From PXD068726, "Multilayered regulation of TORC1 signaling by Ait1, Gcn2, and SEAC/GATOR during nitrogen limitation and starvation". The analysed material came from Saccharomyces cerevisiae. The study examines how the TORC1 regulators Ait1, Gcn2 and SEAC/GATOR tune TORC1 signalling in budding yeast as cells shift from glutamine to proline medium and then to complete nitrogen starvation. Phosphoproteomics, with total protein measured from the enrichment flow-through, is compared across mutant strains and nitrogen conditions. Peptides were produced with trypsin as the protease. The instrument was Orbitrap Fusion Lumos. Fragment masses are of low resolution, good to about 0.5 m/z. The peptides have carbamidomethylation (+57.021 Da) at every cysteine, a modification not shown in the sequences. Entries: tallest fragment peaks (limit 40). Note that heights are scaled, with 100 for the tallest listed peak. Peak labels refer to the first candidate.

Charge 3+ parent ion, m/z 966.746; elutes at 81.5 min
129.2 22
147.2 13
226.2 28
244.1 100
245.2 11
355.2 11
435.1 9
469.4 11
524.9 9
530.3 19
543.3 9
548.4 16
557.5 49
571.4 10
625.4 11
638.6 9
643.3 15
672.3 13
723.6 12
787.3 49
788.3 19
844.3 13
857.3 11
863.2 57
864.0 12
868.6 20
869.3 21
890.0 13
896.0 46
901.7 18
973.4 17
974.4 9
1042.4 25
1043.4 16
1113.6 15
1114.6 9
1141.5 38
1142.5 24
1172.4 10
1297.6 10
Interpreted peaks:
| m/z | ion |
|---|---|
| 147.2 | y1 +K |
| 244.1 | y2 +P |
| 530.3 | y5 +SAQ |
| 643.3 | y6 +I |
| 868.6 | y8 +PK |
| 524.9 | y13 3+ |
| 543.3 | b5 |
| 672.3 | b6 +E |
| 787.3 | b7 +D |
| 844.3 | b8 +G |
| 973.4 | b9 +E |
| 226.2 | y2-H2O |
| 355.2 | y3-NH3 |
| 625.4 | y6-H2O |
| 1042.4 | b10-H3PO4 |
| 1141.5 | b11-H3PO4 |
| 571.4 | b11-H3PO4 2+ |
| 129.2 | a1 or y1-H2O |
| 469.4 | y9-H3PO4 2+ or y12 3+ |
| 788.3 | b7 iso1 |
| 974.4 | b9 iso1 |
| 1043.4 | b10-H3PO4 iso1 |
| 1142.5 | b11-H3PO4 iso1 |
Interpretation: RANSNEDGES[Phospho]VSS[Phospho]IQES[Phospho]PKISAQPK
Estimated probability: 40%
Close rivals: RANSNEDGESVS[Phospho]S[Phospho]IQES[Phospho]PKISAQPK 30%; RANSNEDGES[Phospho]VS[Phospho]SIQES[Phospho]PKISAQPK 25%
The site of the modification is ambiguous.
Organism: Saccharomyces cerevisiae; Measured neutral mass: 2897.216 Da